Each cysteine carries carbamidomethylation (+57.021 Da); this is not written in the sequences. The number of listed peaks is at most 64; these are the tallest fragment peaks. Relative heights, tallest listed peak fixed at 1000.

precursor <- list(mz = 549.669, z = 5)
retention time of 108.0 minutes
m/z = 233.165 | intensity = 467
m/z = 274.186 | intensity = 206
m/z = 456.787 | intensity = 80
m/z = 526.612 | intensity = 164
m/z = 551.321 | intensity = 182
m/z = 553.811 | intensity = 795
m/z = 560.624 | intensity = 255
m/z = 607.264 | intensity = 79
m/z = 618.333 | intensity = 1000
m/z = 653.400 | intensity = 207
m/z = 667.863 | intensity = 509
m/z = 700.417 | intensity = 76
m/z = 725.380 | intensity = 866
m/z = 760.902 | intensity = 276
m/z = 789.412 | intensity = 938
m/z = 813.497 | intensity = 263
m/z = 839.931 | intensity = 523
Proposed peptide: IFSEQGSWMTGADVEGGNKGHRPGVK, 90%
Modified residues: none
Molecular formula: C118H182N36O38S
Monoisotopic mass: 2743.3136 Da
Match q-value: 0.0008
Protein match: Glutamine synthetase (glnA, Q88CY3)
Species: Pseudomonas putida
Measured neutral mass: 2743.309 Da
Order taken from the database: I1-M9, G16-K26
Interpreted peaks:
553.811	y11++
618.333	y12++
667.863	y13++
725.380	y14++
760.902	y15++
789.412	y16++
526.612	y16+++
839.931	y17++
233.165	a2

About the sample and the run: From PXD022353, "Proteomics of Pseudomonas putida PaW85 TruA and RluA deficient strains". The sample analysed here came from Pseudomonas putida KT2440. Digestion enzyme: trypsin. The instrument used was LTQ Orbitrap XL.